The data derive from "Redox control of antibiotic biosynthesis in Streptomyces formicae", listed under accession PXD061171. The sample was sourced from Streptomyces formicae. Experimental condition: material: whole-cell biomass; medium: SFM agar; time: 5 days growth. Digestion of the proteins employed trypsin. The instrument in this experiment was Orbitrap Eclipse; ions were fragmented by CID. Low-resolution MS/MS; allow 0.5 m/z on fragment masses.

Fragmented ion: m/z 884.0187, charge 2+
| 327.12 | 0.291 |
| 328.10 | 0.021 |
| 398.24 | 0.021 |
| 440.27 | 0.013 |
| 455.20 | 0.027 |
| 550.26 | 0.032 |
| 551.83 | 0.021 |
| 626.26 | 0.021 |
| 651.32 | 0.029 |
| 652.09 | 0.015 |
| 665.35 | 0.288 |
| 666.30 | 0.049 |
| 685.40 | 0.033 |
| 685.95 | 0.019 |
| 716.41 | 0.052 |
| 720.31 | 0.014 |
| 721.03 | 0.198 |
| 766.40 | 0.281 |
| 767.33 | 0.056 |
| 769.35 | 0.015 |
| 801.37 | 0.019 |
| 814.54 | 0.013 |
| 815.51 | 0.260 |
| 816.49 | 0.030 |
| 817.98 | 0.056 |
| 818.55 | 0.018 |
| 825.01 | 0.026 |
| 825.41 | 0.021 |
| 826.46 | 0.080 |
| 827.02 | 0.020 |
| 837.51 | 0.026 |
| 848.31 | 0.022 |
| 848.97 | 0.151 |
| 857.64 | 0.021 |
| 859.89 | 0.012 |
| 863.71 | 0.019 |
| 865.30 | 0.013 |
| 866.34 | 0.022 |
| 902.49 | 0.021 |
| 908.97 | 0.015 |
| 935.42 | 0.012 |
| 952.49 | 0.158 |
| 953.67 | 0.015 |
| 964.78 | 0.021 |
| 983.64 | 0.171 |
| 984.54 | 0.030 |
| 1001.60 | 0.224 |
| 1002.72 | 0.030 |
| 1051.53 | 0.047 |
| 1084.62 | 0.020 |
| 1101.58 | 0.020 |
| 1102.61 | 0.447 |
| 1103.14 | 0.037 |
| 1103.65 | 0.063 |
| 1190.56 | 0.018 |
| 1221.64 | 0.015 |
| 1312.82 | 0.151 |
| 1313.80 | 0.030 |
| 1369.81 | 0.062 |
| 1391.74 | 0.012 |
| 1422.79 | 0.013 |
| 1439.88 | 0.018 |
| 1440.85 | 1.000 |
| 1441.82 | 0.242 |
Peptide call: [TMTpro]-AGLAVVSVTPLGAPNP
Confidence: very high
Could also be: n/a
Modified residues: a TMTpro tag on the N-terminus
Molecular formula: C74[13C]7H136N18[15N]2O23
Monoisotopic mass: 1766.0263 Da
Share of listed intensity explained: 78%
Backbone bonds with an ion: 8 of 15
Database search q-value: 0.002
Precursor neutral mass: 1766.023 Da
Peptide ends: one end was not made by the enzyme
Residues whose order the peaks leave open: A1-V5, P10-L11, P14-P16
Peak labels: 327.12: y3; 398.24: y4; 455.20: y5; 665.35: y7; 766.40: y8; 952.49: y10; 1051.53: y11; 716.41: b5; 815.51: b6; 902.49: b7; 1001.60: b8; 1102.61: b9; 1312.82: b11; 1369.81: b12; 1440.85: b13; 550.26: y6-H2O; 983.64: b8-H2O; 1084.62: b9-H2O; 1422.79: b13-H2O; 666.30: y7 13C; 767.33: y8 13C; 816.49: b6 13C; 953.67: y10 13C; 984.54: b8-H2O 13C; 1002.72: b8 13C; 1313.80: b11 13C; 1441.82: b13 13C